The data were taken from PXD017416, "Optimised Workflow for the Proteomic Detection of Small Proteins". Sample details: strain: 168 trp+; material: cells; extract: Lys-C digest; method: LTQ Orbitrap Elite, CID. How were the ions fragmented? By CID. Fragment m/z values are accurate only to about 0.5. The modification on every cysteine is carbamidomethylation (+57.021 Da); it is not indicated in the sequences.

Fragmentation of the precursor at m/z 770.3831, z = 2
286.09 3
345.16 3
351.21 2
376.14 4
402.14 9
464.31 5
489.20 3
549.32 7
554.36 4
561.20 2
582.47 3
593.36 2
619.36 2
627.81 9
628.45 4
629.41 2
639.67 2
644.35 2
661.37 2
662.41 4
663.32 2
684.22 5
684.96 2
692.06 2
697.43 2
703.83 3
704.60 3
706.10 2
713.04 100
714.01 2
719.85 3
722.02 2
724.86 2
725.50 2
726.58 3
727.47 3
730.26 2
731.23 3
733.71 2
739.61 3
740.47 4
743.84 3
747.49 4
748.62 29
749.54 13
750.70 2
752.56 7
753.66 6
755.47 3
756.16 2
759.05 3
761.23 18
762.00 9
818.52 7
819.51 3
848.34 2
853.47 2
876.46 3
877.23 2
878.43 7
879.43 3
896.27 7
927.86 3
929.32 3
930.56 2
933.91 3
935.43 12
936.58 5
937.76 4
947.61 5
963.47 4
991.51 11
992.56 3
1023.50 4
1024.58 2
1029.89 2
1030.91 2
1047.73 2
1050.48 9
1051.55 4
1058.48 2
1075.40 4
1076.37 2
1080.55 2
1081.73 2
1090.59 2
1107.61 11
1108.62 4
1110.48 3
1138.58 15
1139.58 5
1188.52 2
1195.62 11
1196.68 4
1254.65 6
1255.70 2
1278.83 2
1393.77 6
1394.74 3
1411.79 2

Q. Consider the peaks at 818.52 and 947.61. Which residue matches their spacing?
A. Observed difference: 129.09. Matching residue: glutamate (E). Residue mass: 129.04.

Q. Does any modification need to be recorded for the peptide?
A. No reportable modification.

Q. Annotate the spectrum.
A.
ion	m/z
y3 +PTK	345.16
y4 +G	402.14
y5 +F	549.32
y6 +I	662.41
y7 +R	818.52
y8 +E	947.61
y9 +C	1107.61
y9^2	554.36
y10 +F	1254.65
y10^2	627.81
y12^2 +GL	713.04
b3 +DGL	286.09
b7	878.43
b8 +I	991.51
b9 +F	1138.58
b10 +G	1195.62
b12 +PT	1393.77
y9-NH3	1090.59
a8	963.47
precursor-H2O^2	761.23
y6 iso1	663.32
y7 iso1	819.51
b7 iso1	879.43
b8 iso1	992.56
y9 iso1	1108.62
b9 iso1	1139.58
b10 iso1	1196.68
y10 iso1	1255.70
b12 iso1	1394.74

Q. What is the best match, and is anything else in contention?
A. {"DGLFCERIFGPTK": "99%"}

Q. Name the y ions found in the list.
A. y3, y4, y5, y6, y7, y8, y9, y10 and y12.